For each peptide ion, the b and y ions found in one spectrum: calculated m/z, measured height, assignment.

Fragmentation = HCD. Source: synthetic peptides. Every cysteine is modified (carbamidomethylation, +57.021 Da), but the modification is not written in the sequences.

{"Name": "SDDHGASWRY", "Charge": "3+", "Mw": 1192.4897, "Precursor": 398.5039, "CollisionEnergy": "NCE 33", "ions": [[182.081, 6, "y1"], [203.066, 7, "b2"], [228.080, 3, "b4^2"], [292.109, 2, "b6^2"], [306.150, 1, "y4^2"], [338.182, 15, "y2"], [438.709, 41, "y7^2"], [512.174, 5, "b5"], [524.262, 24, "y3"], [553.736, 21, "y9^2"], [583.211, 6, "b6"], [611.294, 36, "y4"], [670.243, 1, "b7"], [682.331, 21, "y5"], [739.352, 100, "y6"], [876.411, 3, "y7"]]}

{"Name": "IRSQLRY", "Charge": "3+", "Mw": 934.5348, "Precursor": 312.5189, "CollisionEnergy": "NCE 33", "ions": [[182.081, 42, "y1"], [270.192, 60, "b2"], [338.182, 100, "y2"], [357.224, 24, "b3"], [411.733, 86, "y6^2"], [451.266, 74, "y3"], [485.283, 38, "b4"], [666.357, 20, "y5"]]}

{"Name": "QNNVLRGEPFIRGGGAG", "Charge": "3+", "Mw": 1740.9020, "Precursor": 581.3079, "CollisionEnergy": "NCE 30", "ions": [[147.076, 6, "y2"], [243.109, 12, "b2"], [318.141, 6, "y5"], [357.152, 9, "b3"], [363.206, 6, "b6^2"], [416.227, 94, "y9^2"], [456.238, 18, "b8^2"], [474.242, 9, "y6"], [504.765, 6, "b9^2"], [587.326, 52, "y7"], [634.841, 9, "b11^2"], [643.852, 100, "y13^2"], [693.386, 52, "y14^2"], [712.891, 6, "b12^2"], [734.394, 30, "y8"], [741.402, 3, "b13^2"], [750.408, 52, "y15^2"], [798.424, 18, "b15^2"], [807.429, 27, "y16^2"], [831.447, 97, "y9"], [833.942, 9, "b16^2"], [911.469, 36, "b8"], [1017.511, 6, "y11"]]}

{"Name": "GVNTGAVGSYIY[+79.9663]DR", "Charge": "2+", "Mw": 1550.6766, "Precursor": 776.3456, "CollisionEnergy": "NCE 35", "ions": [[136.074, 7, "Y immonium"], [157.097, 12, "b2"], [175.119, 33, "y1"], [271.140, 6, "b3"], [290.146, 3, "y2"], [372.188, 2, "b4"], [500.246, 3, "b6"], [533.176, 12, "y3"], [646.260, 14, "y4"], [809.323, 17, "y5"], [896.355, 23, "y6"], [953.376, 100, "y7"], [1052.445, 46, "y8"], [1123.482, 15, "y9"], [1180.503, 29, "y10"], [1281.551, 9, "y11"]]}

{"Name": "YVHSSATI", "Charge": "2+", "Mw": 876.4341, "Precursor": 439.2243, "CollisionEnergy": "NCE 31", "ions": [[132.102, 100, "y1"], [233.150, 36, "y2"], [263.139, 28, "b2"], [373.677, 6, "b7^2"], [400.198, 47, "b3"], [487.230, 15, "b4"], [574.262, 13, "b5"], [645.299, 38, "b6"], [746.347, 22, "b7"]]}

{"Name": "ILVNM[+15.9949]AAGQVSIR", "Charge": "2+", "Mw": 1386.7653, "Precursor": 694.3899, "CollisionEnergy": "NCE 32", "ions": [[175.119, 16, "y1"], [227.175, 100, "b2"], [288.203, 6, "y2"], [326.244, 8, "b3"], [375.235, 28, "y3"], [440.287, 4, "b4"], [474.303, 16, "y4"], [474.750, 8, "y9^2"], [531.772, 13, "y10^2"], [581.306, 5, "y11^2"], [587.322, 4, "b5"], [602.362, 8, "y5"], [637.848, 3, "y12^2"], [658.359, 1, "b6"], [659.383, 72, "y6"], [729.396, 1, "b7"], [730.421, 78, "y7"], [801.458, 82, "y8"], [914.476, 1, "b9"], [948.493, 20, "y9"], [1062.536, 40, "y10"], [1161.604, 19, "y11"], [1274.688, 1, "y12"]]}

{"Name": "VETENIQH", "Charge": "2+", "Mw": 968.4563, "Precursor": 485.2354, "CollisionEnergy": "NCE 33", "ions": [[156.077, 71, "y1"], [229.118, 94, "b2"], [284.135, 38, "y2"], [330.166, 5, "b3"], [371.180, 6, "y6^2"], [397.219, 18, "y3"], [511.262, 40, "y4"], [640.305, 21, "y5"], [741.353, 100, "y6"], [870.395, 31, "y7"]]}

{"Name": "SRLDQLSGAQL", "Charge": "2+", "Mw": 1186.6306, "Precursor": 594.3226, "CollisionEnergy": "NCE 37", "ions": [[132.102, 25, "y1"], [244.140, 9, "b2"], [260.160, 15, "y2"], [300.659, 4, "b5^2"], [357.224, 2, "b3"], [400.717, 5, "b7^2"], [429.227, 7, "b8^2"], [464.746, 4, "b9^2"], [472.251, 56, "b4"], [475.251, 2, "y5"], [600.310, 71, "b5"], [713.394, 36, "b6"], [800.426, 29, "b7"], [857.448, 100, "b8"], [928.485, 73, "b9"], [1056.543, 22, "b10"]]}